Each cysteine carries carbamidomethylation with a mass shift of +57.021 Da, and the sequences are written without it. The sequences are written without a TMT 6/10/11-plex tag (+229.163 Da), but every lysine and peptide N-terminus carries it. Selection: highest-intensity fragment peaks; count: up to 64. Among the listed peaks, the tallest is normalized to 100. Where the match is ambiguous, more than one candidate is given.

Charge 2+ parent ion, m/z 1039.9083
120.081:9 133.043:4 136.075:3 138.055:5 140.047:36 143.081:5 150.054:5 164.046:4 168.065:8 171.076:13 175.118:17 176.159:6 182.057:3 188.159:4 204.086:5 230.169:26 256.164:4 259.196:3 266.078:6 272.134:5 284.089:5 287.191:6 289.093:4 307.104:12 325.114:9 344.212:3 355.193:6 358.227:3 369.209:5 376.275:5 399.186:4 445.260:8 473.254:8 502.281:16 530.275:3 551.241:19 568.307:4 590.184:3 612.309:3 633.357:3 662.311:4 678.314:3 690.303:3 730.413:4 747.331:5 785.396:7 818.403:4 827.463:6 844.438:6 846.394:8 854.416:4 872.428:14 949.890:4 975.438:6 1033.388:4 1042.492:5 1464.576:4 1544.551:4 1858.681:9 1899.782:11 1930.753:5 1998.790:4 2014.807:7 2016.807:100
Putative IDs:
* GGEGCGVEM(ox)CMDMMNR (about even, 60%)
* GGEGCGVEMCM(ox)DMMNR (less likely, 35%)
Source protein: ShKT domain-containing protein (NEMVEDRAFT_v1g214461, A7SMA6)
Location: 64-79
Labelled peaks (first sequence):
* 175.118 = y1
* 551.241 = y4
* 287.191 = b1
* 344.212 = b2
* 473.254 = b3
* 530.275 = b4
* 690.303 = b5
* 747.331 = b6
* 846.394 = b7
* 975.438 = b8
* 272.134 = y2-NH3
* 1464.576 = b12-CH4SO
* 259.196 = a1
* 445.260 = a3
* 502.281 = a4
* 662.311 = a5
* 818.403 = a7
* 133.043 = immonium C(cam)
* 230.169 = tag ion

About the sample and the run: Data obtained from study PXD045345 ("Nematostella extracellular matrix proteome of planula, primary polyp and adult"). Source organism: Nematostella vectensis. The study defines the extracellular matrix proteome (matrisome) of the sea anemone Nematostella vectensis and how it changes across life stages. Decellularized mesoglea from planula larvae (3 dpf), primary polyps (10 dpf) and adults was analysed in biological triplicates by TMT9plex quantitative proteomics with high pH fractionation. Experimental condition: material: decellularized mesoglea (extracellular matrix). Cleavage enzyme: trypsin. Analysis was carried out on Q Exactive.